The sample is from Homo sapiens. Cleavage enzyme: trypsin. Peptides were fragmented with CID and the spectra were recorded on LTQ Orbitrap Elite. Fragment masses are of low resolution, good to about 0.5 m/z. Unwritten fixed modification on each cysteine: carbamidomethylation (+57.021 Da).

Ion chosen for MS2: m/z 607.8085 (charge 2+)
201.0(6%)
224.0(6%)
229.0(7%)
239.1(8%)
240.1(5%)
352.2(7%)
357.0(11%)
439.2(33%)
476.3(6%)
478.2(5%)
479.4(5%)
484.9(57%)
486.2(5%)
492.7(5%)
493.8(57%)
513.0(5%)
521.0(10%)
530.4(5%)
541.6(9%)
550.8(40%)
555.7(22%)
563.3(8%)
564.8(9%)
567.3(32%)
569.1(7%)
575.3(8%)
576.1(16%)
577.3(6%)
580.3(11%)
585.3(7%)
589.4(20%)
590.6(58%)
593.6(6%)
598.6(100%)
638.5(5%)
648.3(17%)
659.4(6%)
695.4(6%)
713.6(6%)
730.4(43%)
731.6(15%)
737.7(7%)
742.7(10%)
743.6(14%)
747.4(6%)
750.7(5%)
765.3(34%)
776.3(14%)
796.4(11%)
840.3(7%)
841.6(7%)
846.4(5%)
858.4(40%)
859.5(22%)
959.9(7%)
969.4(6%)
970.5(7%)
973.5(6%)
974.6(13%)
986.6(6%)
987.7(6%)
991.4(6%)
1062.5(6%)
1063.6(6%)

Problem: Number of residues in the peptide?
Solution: The peptide has 10 residues.

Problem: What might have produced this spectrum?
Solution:
* DLQQYQSQAK(+6.02)	confident, 99%

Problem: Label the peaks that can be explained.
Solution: a_2 (201.0) | y_2 (224.0) | b_2 (229.0) | y_3 (352.2) | b_3 (357.0) | y_4 (439.2) | y_8++ (493.8) | y_5 (567.3) | prec-H2O++ (598.6) | b_5 (648.3) | y_6 (730.4) | y_6 isotope (731.6) | b_6 (776.3) | b_7-NH3 (846.4) | y_7 (858.4) | y_7 isotope (859.5) | y_8-NH3 (969.4) | b_8-H2O (973.5) | y_8 (986.6) | b_8 (991.4) | b_9 (1062.5)

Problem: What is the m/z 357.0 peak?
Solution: Ion: b_3. m/z: 357.0. Corresponds to the first 3 residues (DLQ), charge 1+.

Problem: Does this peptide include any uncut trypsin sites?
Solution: It has none.

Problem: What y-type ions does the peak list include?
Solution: y2, y3, y4, y5, y6, y7 and y8.

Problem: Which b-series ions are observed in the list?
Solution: b2, b3, b5, b6, b8 and b9.